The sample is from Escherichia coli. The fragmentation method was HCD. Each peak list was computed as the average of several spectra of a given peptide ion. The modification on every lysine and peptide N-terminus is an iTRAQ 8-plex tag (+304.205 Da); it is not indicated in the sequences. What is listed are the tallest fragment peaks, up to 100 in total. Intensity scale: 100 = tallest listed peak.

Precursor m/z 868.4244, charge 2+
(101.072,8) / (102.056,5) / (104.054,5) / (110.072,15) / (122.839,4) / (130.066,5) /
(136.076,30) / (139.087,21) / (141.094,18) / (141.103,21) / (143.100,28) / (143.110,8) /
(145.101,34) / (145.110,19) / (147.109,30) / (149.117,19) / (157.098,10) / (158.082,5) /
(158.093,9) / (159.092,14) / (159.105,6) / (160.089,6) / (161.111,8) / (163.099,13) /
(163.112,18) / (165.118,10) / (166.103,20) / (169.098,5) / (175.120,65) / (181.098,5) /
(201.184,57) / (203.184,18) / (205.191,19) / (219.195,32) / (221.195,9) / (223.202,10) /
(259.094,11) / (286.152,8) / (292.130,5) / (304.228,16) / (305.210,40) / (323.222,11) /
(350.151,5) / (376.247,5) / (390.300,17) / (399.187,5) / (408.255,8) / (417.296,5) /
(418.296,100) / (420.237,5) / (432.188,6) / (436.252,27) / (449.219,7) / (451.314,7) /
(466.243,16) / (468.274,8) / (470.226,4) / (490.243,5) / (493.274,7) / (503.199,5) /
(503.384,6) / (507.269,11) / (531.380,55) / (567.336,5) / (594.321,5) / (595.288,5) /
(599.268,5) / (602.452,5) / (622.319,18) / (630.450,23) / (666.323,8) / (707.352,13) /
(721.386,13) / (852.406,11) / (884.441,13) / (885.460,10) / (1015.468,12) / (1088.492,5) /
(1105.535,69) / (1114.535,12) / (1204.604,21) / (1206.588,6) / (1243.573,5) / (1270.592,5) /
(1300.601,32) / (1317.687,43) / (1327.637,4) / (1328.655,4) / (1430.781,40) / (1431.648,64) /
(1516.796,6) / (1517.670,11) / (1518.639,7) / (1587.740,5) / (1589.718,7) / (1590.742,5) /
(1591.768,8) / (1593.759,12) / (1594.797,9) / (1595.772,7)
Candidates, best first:
1) MGEVYWAEYQR 0.99
PTMs: only the fixed ones
Bonds covered: 9 of 10
Protein: tRNA threonylcarbamoyladenosine biosynthesis protein TsaB (tsaB, P76256)
Position in protein: 119-129
Taxon: Escherichia coli
Residues whose order the peaks leave open: Y9-Q10
Identified fragments:
101.07 Imm-Q
102.06 Imm-E
104.05 Imm-M
136.08 Imm-Y
158.09 y1-17
159.09 Imm-W
175.12 y1
286.15 y2-17
305.21 cleaved tag
408.26 a1
436.25 b1
449.22 y3-17
466.24 y3
493.27 b2
594.32 a3
595.29 y4
622.32 b3
666.32 y5
721.39 b4
852.41 y6
884.44 b5
885.46 b5 M+1
1015.47 y7
1114.54 y8
1243.57 y9
1270.59 b8
1300.60 y10